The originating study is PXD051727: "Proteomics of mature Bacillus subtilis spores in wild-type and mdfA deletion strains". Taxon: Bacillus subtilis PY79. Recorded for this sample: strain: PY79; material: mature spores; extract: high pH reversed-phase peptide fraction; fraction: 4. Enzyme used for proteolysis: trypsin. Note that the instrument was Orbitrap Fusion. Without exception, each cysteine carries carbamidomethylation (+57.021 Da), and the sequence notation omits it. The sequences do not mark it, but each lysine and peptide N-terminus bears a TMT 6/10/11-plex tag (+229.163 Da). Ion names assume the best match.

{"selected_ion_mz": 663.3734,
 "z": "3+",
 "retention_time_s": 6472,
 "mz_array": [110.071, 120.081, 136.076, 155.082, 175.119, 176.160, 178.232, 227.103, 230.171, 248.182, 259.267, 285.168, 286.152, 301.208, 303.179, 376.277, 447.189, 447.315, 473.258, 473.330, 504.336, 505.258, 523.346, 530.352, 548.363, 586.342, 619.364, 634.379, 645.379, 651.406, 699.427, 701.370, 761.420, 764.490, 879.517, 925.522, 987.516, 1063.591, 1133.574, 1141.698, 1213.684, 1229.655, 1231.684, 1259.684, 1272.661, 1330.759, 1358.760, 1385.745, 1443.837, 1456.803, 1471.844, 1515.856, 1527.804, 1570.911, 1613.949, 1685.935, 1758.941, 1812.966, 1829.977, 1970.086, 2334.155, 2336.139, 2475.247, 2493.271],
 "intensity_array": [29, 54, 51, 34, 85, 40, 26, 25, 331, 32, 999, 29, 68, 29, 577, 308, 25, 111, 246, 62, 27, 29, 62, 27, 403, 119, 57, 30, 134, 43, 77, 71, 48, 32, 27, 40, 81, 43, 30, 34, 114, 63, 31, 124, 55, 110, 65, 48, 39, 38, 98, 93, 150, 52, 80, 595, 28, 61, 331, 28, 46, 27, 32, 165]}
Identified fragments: 175.119 (y(1)) | 303.179 (y(2)) | 1515.856 (y(13)) | 301.208 (b(1)) | 473.258 (b(3)) | 586.342 (b(4)) | 699.427 (b(5)) | 1259.684 (b(10)) | 1358.760 (b(11)) | 1471.844 (b(12)) | 1570.911 (b(13)) | 1685.935 (b(14)) | 285.168 (y(2)-H2O) | 286.152 (y(2)-NH3) | 925.522 (y(8)-NH3) | 1272.661 (y(11)-NH3) | 1385.745 (y(12)-NH3) | 1231.684 (a(10)) | 1330.759 (a(11)) | 1443.837 (a(12)) | 230.171 (tag ion)
Best candidate: AGDIIPEVVNVLVDQR, carrying a sodium ion in place of a proton (+21.982 Da) at an undetermined site [very likely, 90%]
Source protein: DNA ligase (ligA, O31498) | Species: Bacillus subtilis